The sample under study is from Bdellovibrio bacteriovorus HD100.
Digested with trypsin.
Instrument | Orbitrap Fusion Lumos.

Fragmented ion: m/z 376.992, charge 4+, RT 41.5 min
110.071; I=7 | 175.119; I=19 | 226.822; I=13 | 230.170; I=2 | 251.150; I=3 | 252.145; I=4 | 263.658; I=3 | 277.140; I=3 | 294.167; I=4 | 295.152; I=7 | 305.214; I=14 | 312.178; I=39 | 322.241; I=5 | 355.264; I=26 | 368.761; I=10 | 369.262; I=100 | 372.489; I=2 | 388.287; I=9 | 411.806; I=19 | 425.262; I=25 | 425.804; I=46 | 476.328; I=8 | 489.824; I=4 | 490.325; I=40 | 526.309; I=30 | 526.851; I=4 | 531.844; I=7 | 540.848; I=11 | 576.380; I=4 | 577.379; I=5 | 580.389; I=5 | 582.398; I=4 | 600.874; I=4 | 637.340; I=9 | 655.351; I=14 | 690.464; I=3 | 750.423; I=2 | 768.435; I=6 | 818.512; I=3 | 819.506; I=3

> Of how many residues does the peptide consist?
Residue count: 7.

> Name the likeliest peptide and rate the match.
[TMTpro]-K[TMTpro]LETLHR, probability 99%

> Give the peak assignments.
ion	m/z
imm(H)	110.071
y1	175.119
int(LH)	251.150
y4(2+)	263.658
y2-H2O	294.167
y2-NH3	295.152
whole tag	305.214
y2	312.178
b1(2+)	369.262
p-H2O(4+)	372.489
y3	425.262
b2(2+)	425.804
b3(2+)	490.325
y4	526.309
b4-H2O(2+)	531.844
b4(2+)	540.848
y5-H2O	637.340
y5	655.351
y6-H2O	750.423
y6	768.435

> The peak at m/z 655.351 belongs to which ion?
Ion: y5. m/z: 655.351. Corresponds to the last 5 residues (ETLHR), charge 1+.

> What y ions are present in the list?
y1, y2, y3, y4, y5 and y6.